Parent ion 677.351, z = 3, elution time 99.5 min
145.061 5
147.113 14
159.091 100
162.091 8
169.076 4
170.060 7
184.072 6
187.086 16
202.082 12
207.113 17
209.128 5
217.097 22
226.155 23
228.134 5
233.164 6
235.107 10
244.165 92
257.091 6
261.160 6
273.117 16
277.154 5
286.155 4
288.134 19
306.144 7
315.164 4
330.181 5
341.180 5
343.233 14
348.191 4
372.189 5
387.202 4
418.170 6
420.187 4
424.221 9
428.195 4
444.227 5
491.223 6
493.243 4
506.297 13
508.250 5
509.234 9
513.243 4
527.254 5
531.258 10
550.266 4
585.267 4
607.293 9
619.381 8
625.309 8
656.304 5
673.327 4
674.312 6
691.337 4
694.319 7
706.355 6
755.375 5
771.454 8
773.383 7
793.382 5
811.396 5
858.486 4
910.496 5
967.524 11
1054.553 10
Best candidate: FSALNSAVWSGGSFIYVPK
Probability: 99%
Lower-ranked matches: -
Modified residues: none; Chemical formula: C97H140N22O26; Theoretical neutral mass: 2029.0309 Da; Matched intensity: 73%; Bonds covered: 11 of 18; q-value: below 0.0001; Source protein: FeS assembly protein SufB (sufB, A0A0B6ASY4); Measured neutral mass: 2029.031 Da
Peak assignments:
- int(SG), 145.061
- y1, 147.113
- imm. W, 159.091
- int(NS-H2O), 184.072
- int(NS), 202.082
- a2, 207.113
- b2-H2O, 217.097
- y2-H2O, 226.155
- int(LN), 228.134
- int(FI-CO), 233.164
- b2, 235.107
- y2, 244.165
- int(FI), 261.160
- int(NSA), 273.117
- int(IY), 277.154
- int(VW), 286.155
- b3-H2O, 288.134
- b3, 306.144
- int(LNS), 315.164
- int(SFI-H2O), 330.181
- y3, 343.233
- int(SFI), 348.191
- int(NSAV), 372.189
- int(FIY), 424.221
- int(SAVW), 444.227
- y4, 506.297
- y5, 619.381
- b7-H2O, 673.327
- b7-NH3, 674.312
- b7, 691.337
- b8-NH3, 773.383
- y8, 910.496
- y9, 967.524
- y10, 1054.553

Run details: The sample material stems from Priestia megaterium NBRC 15308 = ATCC 14581. Sample conditions: strain: NBRC 15308 (ATCC 14581). Digestion of the proteins employed trypsin. For these measurements the instrument was Q Exactive.